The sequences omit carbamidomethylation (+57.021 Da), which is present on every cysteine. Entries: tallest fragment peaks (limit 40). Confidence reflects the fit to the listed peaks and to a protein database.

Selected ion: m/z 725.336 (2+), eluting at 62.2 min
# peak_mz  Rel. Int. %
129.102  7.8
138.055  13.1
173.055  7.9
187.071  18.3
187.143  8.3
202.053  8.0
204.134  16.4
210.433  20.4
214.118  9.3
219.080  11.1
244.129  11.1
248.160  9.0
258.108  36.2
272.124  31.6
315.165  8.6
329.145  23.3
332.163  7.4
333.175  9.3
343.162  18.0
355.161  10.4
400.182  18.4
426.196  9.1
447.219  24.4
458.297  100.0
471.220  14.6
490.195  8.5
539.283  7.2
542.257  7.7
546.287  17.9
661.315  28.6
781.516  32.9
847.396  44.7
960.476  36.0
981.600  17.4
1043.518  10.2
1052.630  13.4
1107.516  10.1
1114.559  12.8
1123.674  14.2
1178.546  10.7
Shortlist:
  DGVAM[Oxidation]LWDVNEGK (0.99)
Modifications: oxidation on M5 | Theoretical neutral mass: 1448.6606 Da | Intensity explained: 52% | Cleavages seen: 10 of 12 | Protein match: Guanine nucleotide-binding protein (TGME49_216880, A0A125YYS0) | Protein positions: 218-230 | Species: Toxoplasma gondii | Neutral mass: 1448.657 Da
Peak annotations: y7 = 847.396; y8 = 960.476; b3 = 272.124; y6 = 661.315; y4 = 447.219; int DVN = 329.145; int VNEG = 400.182; b4 = 343.162; y5 = 546.287; y2 = 204.134; y10-CH4SO = 1114.559; a3 = 244.129; y10 = 1178.546; y9-CH4SO = 1043.518; y9 = 1107.516; y3 = 333.175; b5-CH4SO = 426.196; y3-H2O = 315.165; b5 = 490.195; b2 = 173.055; y1-H2O = 129.102; int AM[Oxidation]L = 332.163; b6-CH4SO = 539.283

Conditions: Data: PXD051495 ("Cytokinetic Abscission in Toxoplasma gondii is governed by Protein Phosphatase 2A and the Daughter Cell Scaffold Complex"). Species of origin: Toxoplasma gondii. Proteins were proteolysed with trypsin. Data acquired on Q Exactive HF.